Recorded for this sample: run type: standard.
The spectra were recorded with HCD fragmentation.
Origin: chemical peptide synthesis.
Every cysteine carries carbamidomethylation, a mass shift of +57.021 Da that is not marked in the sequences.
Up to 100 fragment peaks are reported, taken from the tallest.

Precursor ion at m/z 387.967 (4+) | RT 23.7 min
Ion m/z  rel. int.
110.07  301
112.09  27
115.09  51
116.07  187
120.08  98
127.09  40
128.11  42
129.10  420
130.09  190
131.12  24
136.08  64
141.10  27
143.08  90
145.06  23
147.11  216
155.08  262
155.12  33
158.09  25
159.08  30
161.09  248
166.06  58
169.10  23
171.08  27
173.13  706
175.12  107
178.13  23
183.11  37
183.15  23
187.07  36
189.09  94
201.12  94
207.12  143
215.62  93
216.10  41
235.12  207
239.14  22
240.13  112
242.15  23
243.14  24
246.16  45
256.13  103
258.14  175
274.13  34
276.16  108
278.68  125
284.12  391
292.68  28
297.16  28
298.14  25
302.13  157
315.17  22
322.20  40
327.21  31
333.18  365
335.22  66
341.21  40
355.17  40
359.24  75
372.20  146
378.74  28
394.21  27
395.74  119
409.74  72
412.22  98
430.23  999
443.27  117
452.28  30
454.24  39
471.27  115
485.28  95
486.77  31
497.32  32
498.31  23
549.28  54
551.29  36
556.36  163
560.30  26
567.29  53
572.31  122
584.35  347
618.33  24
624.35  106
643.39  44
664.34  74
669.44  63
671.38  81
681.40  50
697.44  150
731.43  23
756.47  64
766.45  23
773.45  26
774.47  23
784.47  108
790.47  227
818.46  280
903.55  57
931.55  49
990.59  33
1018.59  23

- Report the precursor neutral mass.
  1547.839 Da; that is (m/z − 1.00728) times 4.

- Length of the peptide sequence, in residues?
  14 amino acid residues.

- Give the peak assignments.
  110.07 is imm(H), 112.09 is imm(R-NH3), 129.10 is y1-H2O, 130.09 is y1-NH3, 147.11 is y1, 161.09 is a2, 171.08 is b2-H2O, 189.09 is b2, 215.62 is y4²⁺, 258.14 is y2-H2O, 276.16 is y2, 284.12 is internal PGE, 315.17 is y3-H2O, 333.18 is y3, 372.20 is internal SQR, 412.22 is y4-H2O, 430.23 is y4, 471.27 is internal SQRV, 485.28 is internal LSQR, 549.28 is y5-H2O, 567.29 is y5, 572.31 is y10-NH3²⁺, 624.35 is y11²⁺, 664.34 is y6

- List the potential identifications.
  TSLSQRVLPHPGEK
Confidence in the match: very strong, 99%

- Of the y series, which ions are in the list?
  y1, y2, y3, y4, y5, y6 and y11.

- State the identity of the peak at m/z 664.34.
  The ion at m/z 664.34 is y6, corresponding to the last 6 residues (PHPGEK), charge 1+.